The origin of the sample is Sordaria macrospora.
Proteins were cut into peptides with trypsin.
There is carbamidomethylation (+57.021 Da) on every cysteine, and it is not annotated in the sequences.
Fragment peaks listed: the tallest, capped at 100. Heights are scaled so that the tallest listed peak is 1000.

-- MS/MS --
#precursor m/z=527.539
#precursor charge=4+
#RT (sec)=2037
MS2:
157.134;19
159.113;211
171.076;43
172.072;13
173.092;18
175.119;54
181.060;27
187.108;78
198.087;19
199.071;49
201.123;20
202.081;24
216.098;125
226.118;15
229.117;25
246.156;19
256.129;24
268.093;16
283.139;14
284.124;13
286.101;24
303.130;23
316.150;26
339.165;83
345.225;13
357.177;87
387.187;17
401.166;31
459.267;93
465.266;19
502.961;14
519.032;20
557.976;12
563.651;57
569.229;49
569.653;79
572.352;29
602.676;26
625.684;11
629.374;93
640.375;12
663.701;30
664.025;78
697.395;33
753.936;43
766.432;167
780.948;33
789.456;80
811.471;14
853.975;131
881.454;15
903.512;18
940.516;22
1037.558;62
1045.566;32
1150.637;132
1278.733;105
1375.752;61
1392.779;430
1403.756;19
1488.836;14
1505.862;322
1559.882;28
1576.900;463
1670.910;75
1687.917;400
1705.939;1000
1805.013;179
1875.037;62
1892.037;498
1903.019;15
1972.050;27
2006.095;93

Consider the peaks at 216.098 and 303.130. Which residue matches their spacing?
Gap: 87.032 | Match: serine (S) | Residue mass: 87.032

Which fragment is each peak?
y1+ +R = 175.12 | y2+ +A = 246.16 | y3+ +V = 345.23 | y4+ +N = 459.27 | y5+ +L = 572.35 | y6+ +G = 629.37 | y7+ +H = 766.43 | y8+ +D = 881.45 | y9+ +R = 1037.56 | y10+ +L = 1150.64 | y11+ +K = 1278.73 | y12+ +N = 1392.78 | y13+ +I = 1505.86 | y14+ +A = 1576.90 | y15+ +E = 1705.94 | y16+ +V = 1805.01 | y17+ +S = 1892.04 | y18+ +N = 2006.10 | b2+ +TN = 216.10 | b3+ +S = 303.13 | y12-NH3+ = 1375.75 | y13-NH3+ = 1488.84 | y14-NH3+ = 1559.88 | y15-H2O+ = 1687.92 | y17-NH3+ = 1875.04 | b2-H2O+ = 198.09 | b2-NH3+ = 199.07 | b3-NH3+ = 286.10 | int(SV-CO) = 159.11 | int(SV) = 187.11 | int(VE-CO) = 201.12 | int(NS) = 202.08 | int(VE) = 229.12 | int(SVE) = 316.15 | int(SVEA) = 387.19

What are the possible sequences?
TNSVEAINKLRDHGLNVAR - confident

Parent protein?
Pyruvate kinase (SMACR_04927, A0A8S8ZME6), residues 44 to 62.

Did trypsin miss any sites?
2 skipped, after K9 and R11.

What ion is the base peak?
The peak at m/z 1705.939 is assigned to y15+, which represents the last 15 residues (EAINKLRDHGLNVAR), charge 1+.